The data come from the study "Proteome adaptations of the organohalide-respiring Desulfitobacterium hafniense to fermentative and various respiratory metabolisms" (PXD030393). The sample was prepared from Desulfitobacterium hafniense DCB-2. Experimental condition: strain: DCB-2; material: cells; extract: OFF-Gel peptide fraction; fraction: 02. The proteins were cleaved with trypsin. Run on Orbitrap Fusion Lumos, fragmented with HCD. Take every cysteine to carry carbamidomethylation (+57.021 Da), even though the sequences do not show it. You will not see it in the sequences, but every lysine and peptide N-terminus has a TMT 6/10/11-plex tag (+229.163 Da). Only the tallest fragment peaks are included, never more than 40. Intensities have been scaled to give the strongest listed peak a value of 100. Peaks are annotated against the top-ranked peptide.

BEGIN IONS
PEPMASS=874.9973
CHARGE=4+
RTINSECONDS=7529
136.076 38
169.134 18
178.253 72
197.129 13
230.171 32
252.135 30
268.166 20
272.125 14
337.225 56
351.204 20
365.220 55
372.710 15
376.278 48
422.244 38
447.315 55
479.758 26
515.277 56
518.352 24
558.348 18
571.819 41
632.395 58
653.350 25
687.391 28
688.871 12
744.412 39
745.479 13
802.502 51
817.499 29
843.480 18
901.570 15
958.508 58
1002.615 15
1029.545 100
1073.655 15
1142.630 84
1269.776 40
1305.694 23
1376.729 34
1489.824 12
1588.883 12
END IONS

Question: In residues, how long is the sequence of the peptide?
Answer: 31 residues.

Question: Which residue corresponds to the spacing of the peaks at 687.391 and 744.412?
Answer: With a residue mass of 57.021, glycine (G) matches the gap of 57.021.

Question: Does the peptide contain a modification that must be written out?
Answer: Yep: oxidation on M16.

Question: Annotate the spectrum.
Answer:
376.278 → y1 +K
447.315 → y2 +A
518.352 → y3 +A
632.395 → y4 +N
745.479 → y5 +I
802.502 → y6 +G
901.570 → y7 +V
1002.615 → y8 +T
1073.655 → y9 +A
1269.776 → y11 +PV
817.499 → y15++
558.348 → b4
687.391 → b5 +E
744.412 → b6 +G
843.480 → b7 +V
958.508 → b8 +D
1029.545 → b9 +A
1142.630 → b10 +L
1305.694 → b11 +Y
1376.729 → b12 +A
1489.824 → b13 +I
1588.883 → b14 +V
169.134 → internal-PV-CO
197.129 → internal-PV
252.135 → internal-PPG
268.166 → internal-PGI
272.125 → internal-GVD
365.220 → internal-PPGI
136.076 → Imm-Y
230.171 → cleaved tag

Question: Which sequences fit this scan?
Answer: SGALEGVDALYAIVQM(ox)PPGIPVATVGINAAK, probability 0.99

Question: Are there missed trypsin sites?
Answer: None present.

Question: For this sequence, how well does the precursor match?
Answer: The calculated m/z equals 874.9927; accordingly, the error equals +5.3 ppm.

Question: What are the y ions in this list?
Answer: y1, y2, y3, y4, y5, y6, y7, y8, y9, y11 and y15.

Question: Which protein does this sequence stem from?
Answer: N5-carboxyaminoimidazole ribonucleotide mutase (purE, B8FNZ9), residues 89 to 119.